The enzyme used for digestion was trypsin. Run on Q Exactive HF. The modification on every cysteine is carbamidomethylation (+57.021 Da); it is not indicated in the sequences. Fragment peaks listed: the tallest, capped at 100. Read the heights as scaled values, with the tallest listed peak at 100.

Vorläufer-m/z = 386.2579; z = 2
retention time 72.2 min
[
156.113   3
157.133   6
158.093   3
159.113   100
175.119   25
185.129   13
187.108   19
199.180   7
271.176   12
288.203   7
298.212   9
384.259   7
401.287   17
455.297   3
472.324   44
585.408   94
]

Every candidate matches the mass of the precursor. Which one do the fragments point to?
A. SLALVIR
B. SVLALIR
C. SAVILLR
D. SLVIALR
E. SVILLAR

Candidate B: SVLALIR. Count the b and y ions that match: 2 for A, 6 for B, 3 for C, 3 for D and 4 for E.

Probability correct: 0.99
Marked peaks: int. LA-CO 157.133 | y1-NH3 158.093 | a2 159.113 | y1 175.119 | int. LA 185.129 | b2 187.108 | y2-NH3 271.176 | y2 288.203 | int. LAL 298.212 | y3-NH3 384.259 | y3 401.287 | y4-NH3 455.297 | y4 472.324 | y5 585.408